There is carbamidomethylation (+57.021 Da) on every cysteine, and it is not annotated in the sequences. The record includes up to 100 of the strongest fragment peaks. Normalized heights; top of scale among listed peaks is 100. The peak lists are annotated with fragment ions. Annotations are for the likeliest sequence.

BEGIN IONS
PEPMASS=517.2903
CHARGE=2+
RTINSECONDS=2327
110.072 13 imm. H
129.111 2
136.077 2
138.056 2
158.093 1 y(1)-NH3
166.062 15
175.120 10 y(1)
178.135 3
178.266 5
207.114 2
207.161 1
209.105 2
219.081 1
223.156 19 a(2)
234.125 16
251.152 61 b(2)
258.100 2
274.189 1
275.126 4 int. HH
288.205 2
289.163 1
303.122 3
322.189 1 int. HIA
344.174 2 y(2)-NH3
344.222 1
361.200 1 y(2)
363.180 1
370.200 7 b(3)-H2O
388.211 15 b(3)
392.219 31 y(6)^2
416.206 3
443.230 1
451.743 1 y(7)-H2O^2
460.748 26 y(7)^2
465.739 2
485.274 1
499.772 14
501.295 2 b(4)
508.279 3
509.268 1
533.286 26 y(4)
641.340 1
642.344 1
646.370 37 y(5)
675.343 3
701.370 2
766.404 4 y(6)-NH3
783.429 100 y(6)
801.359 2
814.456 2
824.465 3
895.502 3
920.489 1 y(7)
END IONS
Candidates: {"LHHIATWR": "99%"}
Mods: none
Calculated monoisotopic mass: 1032.5617 Da
Bonds covered: 6 of 7
Source protein: Orotate phosphoribosyltransferase (pyrE, Q2KCZ1)
Taxon: Rhizobium etli
Neutral mass: 1032.566 Da
Order not shown by the fragments: A5-T6

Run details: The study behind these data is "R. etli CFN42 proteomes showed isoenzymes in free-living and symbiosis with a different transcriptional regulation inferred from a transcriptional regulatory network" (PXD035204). The sample was prepared from Rhizobium etli CFN 42. Sample details: strain: CFN42; material: bacteroids from root nodules; setting: symbiosis with Phaseolus vulgaris; time: 18 days post-inoculation. Protease: trypsin. Peptides were fragmented with HCD and the spectra were recorded on LTQ.